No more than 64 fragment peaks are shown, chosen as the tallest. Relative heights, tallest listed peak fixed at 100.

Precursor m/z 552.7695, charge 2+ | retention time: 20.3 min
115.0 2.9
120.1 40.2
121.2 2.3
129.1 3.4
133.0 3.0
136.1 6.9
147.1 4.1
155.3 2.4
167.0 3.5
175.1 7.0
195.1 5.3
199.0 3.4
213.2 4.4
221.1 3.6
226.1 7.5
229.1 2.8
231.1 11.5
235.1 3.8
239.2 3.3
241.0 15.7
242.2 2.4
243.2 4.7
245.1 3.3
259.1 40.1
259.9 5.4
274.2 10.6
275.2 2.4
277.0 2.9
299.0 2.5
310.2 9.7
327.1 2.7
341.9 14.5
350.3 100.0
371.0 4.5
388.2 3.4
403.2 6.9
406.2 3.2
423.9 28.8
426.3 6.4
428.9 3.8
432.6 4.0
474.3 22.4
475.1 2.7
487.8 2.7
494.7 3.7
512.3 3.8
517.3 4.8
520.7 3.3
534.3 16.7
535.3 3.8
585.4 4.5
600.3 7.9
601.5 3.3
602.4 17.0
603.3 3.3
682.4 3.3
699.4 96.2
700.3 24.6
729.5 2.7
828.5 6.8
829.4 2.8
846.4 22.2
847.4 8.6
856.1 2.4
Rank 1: EEFPQAEVR
Conf.: firm, 99%
Runners-up: n/a
Precursor error: -0.3 ppm | Backbone bonds with an ion: 7 of 8 | Measured neutral mass: 1103.524 Da | Order taken from the database: none
Peak labels:
120.1 → imm F
175.1 → y1
231.1 → a2
241.0 → b2-H2O
259.1 → b2
274.2 → y2
350.3 → y6++
388.2 → b3-H2O
403.2 → y3
406.2 → b3
423.9 → y7++
474.3 → y4
475.1 → y4 M+1
602.4 → y5
682.4 → y6-NH3
699.4 → y6
700.3 → y6 M+1
828.5 → y7-H2O
846.4 → y7
847.4 → y7 M+1

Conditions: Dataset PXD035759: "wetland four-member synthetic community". The enzyme used for digestion was trypsin. Measured on LTQ Orbitrap Elite (HCD). The fragment scans are low resolution (about ±0.5 m/z).